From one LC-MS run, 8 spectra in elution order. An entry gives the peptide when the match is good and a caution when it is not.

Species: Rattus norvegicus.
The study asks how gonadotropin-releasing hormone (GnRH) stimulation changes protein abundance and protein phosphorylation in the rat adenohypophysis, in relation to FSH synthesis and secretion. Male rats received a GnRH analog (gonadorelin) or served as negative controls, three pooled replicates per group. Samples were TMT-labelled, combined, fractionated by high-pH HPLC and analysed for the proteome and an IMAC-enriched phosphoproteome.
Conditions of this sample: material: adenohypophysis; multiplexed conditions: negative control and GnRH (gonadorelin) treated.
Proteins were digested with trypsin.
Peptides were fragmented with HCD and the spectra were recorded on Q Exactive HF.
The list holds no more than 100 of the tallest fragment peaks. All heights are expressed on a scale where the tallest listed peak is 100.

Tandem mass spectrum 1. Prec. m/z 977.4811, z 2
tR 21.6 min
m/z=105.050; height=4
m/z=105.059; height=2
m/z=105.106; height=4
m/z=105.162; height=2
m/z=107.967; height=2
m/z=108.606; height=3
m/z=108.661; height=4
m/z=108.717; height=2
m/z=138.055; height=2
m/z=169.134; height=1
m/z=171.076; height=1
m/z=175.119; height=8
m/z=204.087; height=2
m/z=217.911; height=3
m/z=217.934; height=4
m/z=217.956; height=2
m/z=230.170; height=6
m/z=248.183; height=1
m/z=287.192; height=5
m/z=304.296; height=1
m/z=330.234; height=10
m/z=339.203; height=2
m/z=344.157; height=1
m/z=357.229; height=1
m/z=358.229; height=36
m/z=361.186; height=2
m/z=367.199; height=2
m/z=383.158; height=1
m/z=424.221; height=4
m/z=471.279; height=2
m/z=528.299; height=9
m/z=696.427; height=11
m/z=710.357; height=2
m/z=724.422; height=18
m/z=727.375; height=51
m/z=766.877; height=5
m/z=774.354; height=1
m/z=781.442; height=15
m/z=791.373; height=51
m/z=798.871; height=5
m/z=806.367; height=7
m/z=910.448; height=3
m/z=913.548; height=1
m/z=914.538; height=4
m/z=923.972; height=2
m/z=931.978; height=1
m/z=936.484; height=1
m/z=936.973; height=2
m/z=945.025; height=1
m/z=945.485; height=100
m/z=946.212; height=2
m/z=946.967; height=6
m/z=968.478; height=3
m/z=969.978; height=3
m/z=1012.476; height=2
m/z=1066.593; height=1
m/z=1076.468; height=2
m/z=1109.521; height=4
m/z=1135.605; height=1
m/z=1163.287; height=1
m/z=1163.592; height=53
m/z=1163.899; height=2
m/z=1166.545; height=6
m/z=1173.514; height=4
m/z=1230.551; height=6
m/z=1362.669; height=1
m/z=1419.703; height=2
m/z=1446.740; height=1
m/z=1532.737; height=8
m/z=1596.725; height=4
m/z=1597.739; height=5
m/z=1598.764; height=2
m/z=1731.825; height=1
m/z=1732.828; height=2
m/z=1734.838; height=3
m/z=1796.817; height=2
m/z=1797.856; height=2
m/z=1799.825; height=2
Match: [TMT6plex]-GAP[Oxidation]GPVGPP[Oxidation]GDP[Oxidation]GLM[Oxidation]GER
Assignment confidence: favoured, 75%
Other candidates: other - outside chance, 25%
Precursor neutral mass: 1952.948 Da
Peak identities:
- p-CH4SO++, 945.49
- b11, 1163.59
- y7-CH4SO, 727.38
- y7, 791.37
- b2, 358.23
- b6, 724.42
- b7, 781.44
- a6, 696.43
- a2, 330.23
- b4, 528.30
- y16-CH4SO, 1532.74
- y1, 175.12
- y12-CH4SO, 1166.55
- y12, 1230.55
- cleaved tag, 230.17
- b1, 287.19
- y16++, 798.87
- y16-CH4SO++, 766.88
- y16 M+1, 1597.74
- y16, 1596.73
- y11-CH4SO, 1109.52
- int(P[Oxidation]GPVG), 424.22
- y11, 1173.51
- p-H2O++, 968.48
- y3, 361.19
- int(P[Oxidation]GPV), 367.20
- b3, 471.28
- y10-CH4SO, 1012.48
- y10, 1076.47
- int(PP[Oxidation]GD), 383.16
- int(P[Oxidation]G), 171.08
- b14, 1446.74
- y14-CH4SO, 1362.67
- y3-NH3, 344.16

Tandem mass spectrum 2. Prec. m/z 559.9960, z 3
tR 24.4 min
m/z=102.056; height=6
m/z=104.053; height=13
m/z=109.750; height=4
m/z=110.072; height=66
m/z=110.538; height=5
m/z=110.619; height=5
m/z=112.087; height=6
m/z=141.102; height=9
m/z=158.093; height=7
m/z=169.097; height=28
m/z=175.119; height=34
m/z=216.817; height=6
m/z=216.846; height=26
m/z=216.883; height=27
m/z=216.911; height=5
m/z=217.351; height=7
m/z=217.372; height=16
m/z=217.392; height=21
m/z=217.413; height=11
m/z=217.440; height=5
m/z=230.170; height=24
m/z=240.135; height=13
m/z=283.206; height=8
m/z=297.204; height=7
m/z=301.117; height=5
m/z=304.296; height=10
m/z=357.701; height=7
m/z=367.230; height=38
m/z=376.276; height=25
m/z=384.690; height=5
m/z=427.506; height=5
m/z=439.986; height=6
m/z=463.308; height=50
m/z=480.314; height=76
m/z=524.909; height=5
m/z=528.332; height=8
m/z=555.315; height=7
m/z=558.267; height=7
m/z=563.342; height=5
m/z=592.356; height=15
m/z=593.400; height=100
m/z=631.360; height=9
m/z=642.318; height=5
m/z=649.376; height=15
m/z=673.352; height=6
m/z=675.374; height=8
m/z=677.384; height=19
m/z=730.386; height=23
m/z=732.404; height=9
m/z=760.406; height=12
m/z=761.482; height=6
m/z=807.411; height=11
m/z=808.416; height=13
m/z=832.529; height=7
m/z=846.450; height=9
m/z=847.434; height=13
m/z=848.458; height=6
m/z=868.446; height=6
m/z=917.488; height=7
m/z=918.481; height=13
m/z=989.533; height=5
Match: [TMT6plex]-HLIPAANT[Dehydrated]GESK[TMT6plex]
Assignment confidence: probable, 85%
Other candidates: other - outside chance, 15%
Calculated mass: 1676.9615 Da; Explained intensity: 56%; Taxon: Rattus norvegicus; Precursor neutral mass: 1676.966 Da
Peak identities:
- b3, 593.40
- b2, 480.31
- H immonium, 110.07
- y2, 463.31
- b1, 367.23
- int(PA), 169.10
- y1, 376.28
- cleaved tag, 230.17
- y3, 592.36
- y4, 649.38
- int(PAA), 240.14
- y4-H2O, 631.36
- int(PA-CO), 141.10
- y6, 846.45
- y5, 732.40
- b3++, 297.20
- b6, 832.53
- y7, 917.49
- y5-H2O++, 357.70
- E immonium, 102.06
- b5, 761.48

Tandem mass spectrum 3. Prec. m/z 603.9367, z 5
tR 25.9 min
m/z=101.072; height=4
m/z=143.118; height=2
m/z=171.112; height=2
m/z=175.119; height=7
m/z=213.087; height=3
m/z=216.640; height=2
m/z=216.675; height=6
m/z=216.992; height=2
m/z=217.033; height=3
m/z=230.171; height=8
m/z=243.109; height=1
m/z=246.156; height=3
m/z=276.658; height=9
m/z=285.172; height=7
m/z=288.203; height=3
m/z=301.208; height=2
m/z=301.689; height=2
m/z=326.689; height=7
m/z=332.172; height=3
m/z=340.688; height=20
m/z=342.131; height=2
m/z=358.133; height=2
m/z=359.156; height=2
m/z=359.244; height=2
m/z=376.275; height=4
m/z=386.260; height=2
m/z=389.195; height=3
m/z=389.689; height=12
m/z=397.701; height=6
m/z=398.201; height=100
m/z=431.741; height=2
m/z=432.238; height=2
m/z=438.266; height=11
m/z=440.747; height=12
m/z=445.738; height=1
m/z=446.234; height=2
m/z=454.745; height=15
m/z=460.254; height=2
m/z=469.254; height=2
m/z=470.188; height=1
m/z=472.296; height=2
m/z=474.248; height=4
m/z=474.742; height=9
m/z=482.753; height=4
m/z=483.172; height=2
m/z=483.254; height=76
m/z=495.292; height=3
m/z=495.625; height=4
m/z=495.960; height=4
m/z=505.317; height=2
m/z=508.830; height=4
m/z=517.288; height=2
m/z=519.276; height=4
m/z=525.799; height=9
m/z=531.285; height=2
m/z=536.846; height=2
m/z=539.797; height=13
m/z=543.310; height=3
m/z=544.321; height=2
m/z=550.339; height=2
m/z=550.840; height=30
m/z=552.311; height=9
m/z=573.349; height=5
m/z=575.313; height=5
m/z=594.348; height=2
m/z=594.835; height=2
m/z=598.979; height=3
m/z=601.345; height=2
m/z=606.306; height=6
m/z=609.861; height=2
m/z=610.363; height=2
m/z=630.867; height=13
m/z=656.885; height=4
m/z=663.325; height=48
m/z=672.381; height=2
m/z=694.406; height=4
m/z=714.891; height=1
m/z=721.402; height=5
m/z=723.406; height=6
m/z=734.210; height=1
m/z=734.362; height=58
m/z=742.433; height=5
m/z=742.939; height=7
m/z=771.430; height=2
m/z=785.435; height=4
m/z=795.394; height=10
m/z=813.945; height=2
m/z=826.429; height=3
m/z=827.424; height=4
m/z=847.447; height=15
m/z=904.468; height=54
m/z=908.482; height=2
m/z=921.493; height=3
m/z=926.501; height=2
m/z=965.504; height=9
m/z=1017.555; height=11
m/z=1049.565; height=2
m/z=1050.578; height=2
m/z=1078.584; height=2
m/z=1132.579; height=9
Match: [TMT6plex]-LEEAAK[TMT6plex]PDEQGQDEGK[TMT6plex]PEK[TMT6plex] picked at isotope +1
Assignment confidence: probable, 90%
Other candidates: none in contention
Calculated mass: 3013.6379 Da; Explained intensity: 13%; Taxon: Rattus norvegicus; Precursor neutral mass: 3014.647 Da (M+1 peak)
Peak identities:
- b6++, 550.84
- y7++, 630.87
- cleaved tag, 230.17
- y9++, 723.41
- y6++, 573.35
- b9++, 721.40
- b10++, 785.44
- y1, 376.28
- y5++, 508.83
- b8++, 656.89
- Q immonium, 101.07
- b4, 672.38
- y3++, 301.69
- b11++, 813.95
- b3, 601.35
- y1-NH3, 359.24
- b2, 472.30
- y2, 505.32
- y9-NH3++, 714.89

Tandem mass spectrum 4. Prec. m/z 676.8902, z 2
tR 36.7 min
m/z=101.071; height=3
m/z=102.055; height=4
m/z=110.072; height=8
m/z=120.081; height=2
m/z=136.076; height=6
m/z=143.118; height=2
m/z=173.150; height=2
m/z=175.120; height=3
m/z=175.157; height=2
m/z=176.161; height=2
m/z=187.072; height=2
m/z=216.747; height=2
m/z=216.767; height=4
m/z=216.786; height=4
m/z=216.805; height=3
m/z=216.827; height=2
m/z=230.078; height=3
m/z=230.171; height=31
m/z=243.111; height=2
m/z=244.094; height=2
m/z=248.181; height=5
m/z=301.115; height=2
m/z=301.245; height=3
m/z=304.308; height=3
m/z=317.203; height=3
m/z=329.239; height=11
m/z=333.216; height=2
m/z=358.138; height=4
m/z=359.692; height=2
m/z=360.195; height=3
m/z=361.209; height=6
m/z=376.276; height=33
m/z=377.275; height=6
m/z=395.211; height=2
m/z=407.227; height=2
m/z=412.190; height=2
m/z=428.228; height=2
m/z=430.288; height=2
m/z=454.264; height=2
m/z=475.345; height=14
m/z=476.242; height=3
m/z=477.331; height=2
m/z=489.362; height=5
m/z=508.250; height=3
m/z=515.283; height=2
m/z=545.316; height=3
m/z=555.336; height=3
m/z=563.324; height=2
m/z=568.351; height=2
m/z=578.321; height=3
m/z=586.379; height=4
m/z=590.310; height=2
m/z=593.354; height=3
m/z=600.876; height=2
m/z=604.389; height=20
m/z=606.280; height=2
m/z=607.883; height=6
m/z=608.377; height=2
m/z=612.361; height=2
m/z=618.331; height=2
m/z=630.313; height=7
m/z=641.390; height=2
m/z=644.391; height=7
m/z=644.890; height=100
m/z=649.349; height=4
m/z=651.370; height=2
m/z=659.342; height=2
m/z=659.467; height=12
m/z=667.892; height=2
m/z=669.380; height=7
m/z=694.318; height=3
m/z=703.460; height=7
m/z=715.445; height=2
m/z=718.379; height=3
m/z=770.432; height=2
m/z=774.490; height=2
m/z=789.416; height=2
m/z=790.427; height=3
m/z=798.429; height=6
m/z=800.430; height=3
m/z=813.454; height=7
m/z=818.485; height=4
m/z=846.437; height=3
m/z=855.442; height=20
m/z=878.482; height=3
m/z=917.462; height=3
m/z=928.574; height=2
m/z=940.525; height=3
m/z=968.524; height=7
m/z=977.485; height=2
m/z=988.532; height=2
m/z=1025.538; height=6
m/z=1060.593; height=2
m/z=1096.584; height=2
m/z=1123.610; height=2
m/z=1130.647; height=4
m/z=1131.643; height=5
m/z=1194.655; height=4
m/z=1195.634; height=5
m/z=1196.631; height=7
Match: [TMT6plex]-MM[Oxidation]AN[Deamidated]GILK[TMT6plex]
Assignment confidence: uncertain, 60%
Other candidates: other - uncertain, 40%
Precursor neutral mass: 1351.766 Da
Peak identities:
- p-CH4SO++, 644.89
- y1, 376.28
- cleaved tag, 230.17
- y4, 659.47
- b4-CH4SO, 630.31
- b1, 361.21
- y2, 489.36
- b2, 508.25
- b4, 694.32
- y7-CH4SO, 928.57
- y5, 774.49
- b7, 977.49
- a1, 333.22
- p-H2O++, 667.89
- b3-CH4SO, 515.28

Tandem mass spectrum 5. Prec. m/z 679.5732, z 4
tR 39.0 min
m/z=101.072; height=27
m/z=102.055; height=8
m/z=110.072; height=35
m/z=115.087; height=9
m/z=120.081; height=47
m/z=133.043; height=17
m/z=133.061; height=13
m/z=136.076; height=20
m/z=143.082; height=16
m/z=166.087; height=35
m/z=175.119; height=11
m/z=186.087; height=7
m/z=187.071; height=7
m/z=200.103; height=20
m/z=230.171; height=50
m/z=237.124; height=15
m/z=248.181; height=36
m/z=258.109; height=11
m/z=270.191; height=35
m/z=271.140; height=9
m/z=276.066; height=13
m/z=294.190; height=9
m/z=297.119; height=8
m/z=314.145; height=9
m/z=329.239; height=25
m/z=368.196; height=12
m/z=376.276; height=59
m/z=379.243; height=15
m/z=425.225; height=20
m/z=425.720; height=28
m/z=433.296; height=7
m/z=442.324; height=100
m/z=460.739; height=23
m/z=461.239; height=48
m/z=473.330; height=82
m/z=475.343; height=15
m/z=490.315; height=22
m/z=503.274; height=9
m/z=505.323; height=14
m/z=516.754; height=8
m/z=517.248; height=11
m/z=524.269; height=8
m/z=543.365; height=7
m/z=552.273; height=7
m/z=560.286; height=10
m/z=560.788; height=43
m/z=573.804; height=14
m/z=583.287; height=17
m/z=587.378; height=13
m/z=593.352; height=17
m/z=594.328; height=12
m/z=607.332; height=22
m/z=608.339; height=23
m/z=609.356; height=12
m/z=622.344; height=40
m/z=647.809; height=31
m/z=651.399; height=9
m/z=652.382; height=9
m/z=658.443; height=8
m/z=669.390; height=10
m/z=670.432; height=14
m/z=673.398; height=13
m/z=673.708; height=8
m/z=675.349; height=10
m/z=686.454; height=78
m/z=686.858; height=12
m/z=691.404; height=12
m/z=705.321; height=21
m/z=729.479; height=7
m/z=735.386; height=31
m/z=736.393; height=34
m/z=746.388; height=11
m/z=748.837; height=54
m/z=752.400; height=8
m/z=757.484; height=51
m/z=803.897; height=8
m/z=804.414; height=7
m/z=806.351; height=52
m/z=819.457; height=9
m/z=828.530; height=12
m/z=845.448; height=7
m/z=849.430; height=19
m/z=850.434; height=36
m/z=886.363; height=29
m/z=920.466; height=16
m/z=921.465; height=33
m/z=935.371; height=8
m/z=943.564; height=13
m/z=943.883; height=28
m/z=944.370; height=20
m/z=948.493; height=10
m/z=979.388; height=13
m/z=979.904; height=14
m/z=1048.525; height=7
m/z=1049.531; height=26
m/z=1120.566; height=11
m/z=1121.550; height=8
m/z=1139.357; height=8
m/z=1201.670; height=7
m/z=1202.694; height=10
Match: [TMT6plex]-VIPFAADC[Carbamidomethyl]DSDEC[Carbamidomethyl]TC[Carbamidomethyl]RDPK[TMT6plex] picked at isotope +1
Assignment confidence: secure, 99%
Other candidates: none in contention
Calculated mass: 2713.2552 Da; Explained intensity: 39%; Taxon: Rattus norvegicus; Precursor neutral mass: 2714.264 Da (M+1 peak)
Peak identities:
- b2, 442.32
- y2, 473.33
- b4, 686.45
- y1, 376.28
- y10++, 748.84
- y11++, 806.35
- b5, 757.48
- cleaved tag, 230.17
- F immonium, 120.08
- y8++, 647.81
- y12++, 886.36
- y13++, 943.88
- b1, 329.24
- y9++, 705.32
- y7++, 583.29
- C(cam) immonium, 133.04
- y14++, 979.39
- b6, 828.53
- int(AAD), 258.11
- y6++, 503.27
- E immonium, 102.06
- y13-NH3++, 935.37

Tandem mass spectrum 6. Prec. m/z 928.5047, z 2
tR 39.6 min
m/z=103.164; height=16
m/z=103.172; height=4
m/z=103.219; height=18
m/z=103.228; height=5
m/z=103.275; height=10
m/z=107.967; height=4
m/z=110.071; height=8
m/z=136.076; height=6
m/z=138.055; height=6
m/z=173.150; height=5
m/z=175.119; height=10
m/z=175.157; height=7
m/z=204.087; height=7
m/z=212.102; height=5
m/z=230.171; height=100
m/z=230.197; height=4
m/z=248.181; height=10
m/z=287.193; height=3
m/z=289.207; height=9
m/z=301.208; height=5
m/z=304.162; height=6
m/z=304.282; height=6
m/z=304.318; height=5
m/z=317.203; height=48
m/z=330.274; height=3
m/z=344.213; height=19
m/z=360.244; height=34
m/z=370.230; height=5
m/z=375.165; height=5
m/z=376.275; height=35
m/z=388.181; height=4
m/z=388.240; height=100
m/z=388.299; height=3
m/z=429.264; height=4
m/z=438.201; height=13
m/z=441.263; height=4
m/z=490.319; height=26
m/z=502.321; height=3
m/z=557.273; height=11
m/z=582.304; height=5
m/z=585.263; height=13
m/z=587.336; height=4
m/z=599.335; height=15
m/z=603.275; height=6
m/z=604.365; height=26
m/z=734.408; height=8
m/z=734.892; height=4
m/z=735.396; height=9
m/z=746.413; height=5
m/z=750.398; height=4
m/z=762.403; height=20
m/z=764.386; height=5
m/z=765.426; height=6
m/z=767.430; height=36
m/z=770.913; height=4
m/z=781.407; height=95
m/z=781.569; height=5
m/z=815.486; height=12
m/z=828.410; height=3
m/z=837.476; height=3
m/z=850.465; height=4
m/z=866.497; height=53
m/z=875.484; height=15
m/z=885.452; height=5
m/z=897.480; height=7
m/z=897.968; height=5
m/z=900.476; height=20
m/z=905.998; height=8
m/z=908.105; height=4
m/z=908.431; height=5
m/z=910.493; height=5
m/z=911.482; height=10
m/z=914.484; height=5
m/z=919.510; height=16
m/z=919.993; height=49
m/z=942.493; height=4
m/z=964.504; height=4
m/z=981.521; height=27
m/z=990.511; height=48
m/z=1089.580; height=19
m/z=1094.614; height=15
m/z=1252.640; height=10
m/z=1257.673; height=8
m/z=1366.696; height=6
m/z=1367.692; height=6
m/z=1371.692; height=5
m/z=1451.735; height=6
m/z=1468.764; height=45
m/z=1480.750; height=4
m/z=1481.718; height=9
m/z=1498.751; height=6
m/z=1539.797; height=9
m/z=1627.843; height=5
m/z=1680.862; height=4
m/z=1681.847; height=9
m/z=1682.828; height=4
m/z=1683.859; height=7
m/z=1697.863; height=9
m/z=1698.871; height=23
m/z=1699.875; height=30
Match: [TMT6plex]-SAPNYLDVYNNK[TMT6plex]
Assignment confidence: secure, 99%
Other candidates: none in contention
Calculated mass: 1854.9882 Da; Explained intensity: 61%; Precursor neutral mass: 1854.995 Da
Peak identities:
- b2, 388.24
- cleaved tag, 230.17
- y5, 866.50
- p-NH3++, 919.99
- b7, 990.51
- b1, 317.20
- y10, 1468.76
- y4, 767.43
- y1, 376.28
- a2, 360.24
- y6, 981.52
- y3, 604.37
- y2, 490.32
- b5, 762.40
- b8, 1089.58
- p-H2O++, 919.51
- b6, 875.48
- b4, 599.34
- y7, 1094.61
- b9, 1252.64
- a1, 289.21
- y11, 1539.80
- y8, 1257.67
- a5, 734.41
- b10 M+1, 1367.69
- Y immonium, 136.08
- y10-NH3, 1451.74
- b10, 1366.70
- int(PNYLD), 603.28
- b2-H2O, 370.23
- int(PN), 212.10
- int(PNY), 375.17
- b4-NH3, 582.30
- y9, 1371.69
- y4-NH3, 750.40
- b11, 1480.75
- y3-NH3, 587.34
- y10++, 734.89
- y6-NH3, 964.50

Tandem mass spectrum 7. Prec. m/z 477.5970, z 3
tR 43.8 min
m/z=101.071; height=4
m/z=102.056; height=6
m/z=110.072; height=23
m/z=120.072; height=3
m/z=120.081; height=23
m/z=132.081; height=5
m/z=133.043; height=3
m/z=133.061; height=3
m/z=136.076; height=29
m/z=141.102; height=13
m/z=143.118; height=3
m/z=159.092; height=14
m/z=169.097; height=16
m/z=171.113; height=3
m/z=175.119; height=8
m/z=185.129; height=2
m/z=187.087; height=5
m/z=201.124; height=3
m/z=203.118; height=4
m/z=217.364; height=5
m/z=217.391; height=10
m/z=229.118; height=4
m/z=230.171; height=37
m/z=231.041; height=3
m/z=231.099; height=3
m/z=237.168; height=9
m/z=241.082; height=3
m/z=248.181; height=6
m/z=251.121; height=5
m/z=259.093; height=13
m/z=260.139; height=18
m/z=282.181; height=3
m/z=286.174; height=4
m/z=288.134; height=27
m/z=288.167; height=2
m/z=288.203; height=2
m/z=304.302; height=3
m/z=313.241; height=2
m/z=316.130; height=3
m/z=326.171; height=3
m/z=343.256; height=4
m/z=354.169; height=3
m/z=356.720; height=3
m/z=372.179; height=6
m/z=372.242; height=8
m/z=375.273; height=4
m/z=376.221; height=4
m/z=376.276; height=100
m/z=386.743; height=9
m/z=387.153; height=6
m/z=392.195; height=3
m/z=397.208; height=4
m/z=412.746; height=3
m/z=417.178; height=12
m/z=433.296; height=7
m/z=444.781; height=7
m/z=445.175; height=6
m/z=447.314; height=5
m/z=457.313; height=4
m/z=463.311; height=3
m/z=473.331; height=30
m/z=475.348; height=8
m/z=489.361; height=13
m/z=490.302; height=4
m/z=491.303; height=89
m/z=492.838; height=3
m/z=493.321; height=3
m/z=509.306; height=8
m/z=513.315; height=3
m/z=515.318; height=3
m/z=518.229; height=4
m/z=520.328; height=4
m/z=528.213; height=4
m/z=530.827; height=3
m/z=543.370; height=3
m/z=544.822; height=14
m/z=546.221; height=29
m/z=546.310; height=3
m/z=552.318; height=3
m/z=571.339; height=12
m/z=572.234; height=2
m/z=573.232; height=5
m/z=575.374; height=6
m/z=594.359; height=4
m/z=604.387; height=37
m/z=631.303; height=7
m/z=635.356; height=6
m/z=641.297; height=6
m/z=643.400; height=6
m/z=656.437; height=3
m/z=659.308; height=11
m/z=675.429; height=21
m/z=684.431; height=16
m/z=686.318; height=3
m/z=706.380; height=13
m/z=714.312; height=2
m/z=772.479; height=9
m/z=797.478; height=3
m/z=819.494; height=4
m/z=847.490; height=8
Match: TWEEIPALDK[TMT6plex]
Assignment confidence: secure, 99%
Other candidates: none in contention
Calculated mass: 1429.7656 Da; Explained intensity: 54%; Taxon: Escherichia coli; Precursor neutral mass: 1429.769 Da
Peak identities:
- y1, 376.28
- y2, 491.30
- cleaved tag, 230.17
- y3, 604.39
- b4, 546.22
- b2, 288.13
- y4, 675.43
- a2, 260.14
- int(PA), 169.10
- W immonium, 159.09
- int(EE), 259.09
- int(PA-CO), 141.10
- b3, 417.18
- b5, 659.31
- y5++, 386.74
- y5, 772.48
- b5-H2O, 641.30
- int(EEI), 372.18
- int(WEE), 445.18
- E immonium, 102.06
- b4-H2O, 528.21
- int(PALD), 397.21
- a4, 518.23
- int(LD), 229.12
- int(EE-H2O), 241.08
- int(WE), 316.13
- int(IPA), 282.18
- int(EE-CO), 231.10
- int(LD-CO), 201.12
- int(EEI-H2O), 354.17
- int(AL), 185.13

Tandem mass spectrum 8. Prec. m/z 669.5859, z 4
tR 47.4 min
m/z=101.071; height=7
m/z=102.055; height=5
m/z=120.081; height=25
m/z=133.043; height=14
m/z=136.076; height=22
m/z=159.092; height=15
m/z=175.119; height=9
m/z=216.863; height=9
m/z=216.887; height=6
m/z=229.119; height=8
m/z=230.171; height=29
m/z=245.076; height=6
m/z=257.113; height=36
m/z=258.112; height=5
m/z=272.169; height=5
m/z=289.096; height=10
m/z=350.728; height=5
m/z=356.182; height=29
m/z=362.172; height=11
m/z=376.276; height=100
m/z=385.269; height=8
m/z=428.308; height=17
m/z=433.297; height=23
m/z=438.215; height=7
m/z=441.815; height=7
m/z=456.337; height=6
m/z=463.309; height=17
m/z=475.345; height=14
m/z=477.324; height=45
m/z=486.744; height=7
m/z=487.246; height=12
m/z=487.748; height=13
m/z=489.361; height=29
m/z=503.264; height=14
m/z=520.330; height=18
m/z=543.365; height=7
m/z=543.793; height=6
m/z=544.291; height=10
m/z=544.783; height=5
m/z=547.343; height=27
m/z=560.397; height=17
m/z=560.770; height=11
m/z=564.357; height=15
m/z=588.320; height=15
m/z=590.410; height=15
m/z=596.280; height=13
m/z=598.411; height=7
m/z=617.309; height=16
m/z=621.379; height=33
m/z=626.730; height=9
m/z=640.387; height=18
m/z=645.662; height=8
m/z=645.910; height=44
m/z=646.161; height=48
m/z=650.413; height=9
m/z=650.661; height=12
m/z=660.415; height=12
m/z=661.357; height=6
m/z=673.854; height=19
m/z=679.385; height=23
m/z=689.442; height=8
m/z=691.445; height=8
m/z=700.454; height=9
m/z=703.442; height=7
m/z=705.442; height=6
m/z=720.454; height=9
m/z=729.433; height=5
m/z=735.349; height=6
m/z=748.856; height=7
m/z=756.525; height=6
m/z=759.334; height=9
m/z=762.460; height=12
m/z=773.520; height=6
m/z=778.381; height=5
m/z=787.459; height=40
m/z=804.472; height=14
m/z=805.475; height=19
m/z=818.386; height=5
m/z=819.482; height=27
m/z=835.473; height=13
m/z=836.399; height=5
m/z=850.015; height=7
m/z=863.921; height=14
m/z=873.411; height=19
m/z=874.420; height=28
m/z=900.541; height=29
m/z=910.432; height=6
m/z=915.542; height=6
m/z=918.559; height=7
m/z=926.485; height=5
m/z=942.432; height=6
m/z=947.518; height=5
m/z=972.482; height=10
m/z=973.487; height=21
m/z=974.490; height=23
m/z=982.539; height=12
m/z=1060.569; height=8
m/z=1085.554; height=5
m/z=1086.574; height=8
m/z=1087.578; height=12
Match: [TMT6plex]-GETAM[Oxidation]TINGPWAWSNIDTSK[TMT6plex] + a sodium ion in place of a proton (+21.982 Da) (site open)
Assignment confidence: uncertain, 40%
Other candidates: other - uncertain, 60%
Precursor neutral mass: 2674.314 Da
Peak identities:
- y1, 376.28
- cleaved tag, 230.17
- y2, 463.31
- b4, 588.32
- y3, 564.36
- W immonium, 159.09
- y13++, 863.92
- b5, 735.35
- b6, 836.40
- b6-H2O, 818.39
- E immonium, 102.06
- y11++, 778.38